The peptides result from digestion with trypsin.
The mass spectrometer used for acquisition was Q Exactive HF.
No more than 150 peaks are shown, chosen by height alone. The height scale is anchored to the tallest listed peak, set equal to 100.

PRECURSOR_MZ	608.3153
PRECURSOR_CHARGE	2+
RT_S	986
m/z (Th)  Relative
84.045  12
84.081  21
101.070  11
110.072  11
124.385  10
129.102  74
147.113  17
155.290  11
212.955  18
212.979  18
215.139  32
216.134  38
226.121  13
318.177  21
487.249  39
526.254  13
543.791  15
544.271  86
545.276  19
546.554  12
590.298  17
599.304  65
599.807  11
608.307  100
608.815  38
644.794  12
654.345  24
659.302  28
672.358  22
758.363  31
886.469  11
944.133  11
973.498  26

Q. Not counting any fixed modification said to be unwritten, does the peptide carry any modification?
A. No, none to report.

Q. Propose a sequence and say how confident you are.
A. ELSKVDPEGNK (confidence 99%)

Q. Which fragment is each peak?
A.
y1: 147.113
y3: 318.177
y5: 544.271
y6: 659.302
y7: 758.363
y8: 886.469
y9: 973.498
y9++: 487.249
y10++: 543.791
b6: 672.358
y1-H2O: 129.102
y5-H2O: 526.254
b6-H2O: 654.345
a2: 215.139
parent-H2O++: 599.304
int(SK): 216.134
immonium E-H2O: 84.045
immonium K-NH3: 84.081
y5 iso1: 545.276
parent-H2O++ iso1: 599.807

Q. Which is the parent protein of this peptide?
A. Glyoxalase domain-containing protein 4 (GLOD4, A0AAF6DM94), residues 263 to 273.

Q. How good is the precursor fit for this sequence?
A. The calculated m/z comes out at 608.3144, for an error of +1.5 ppm.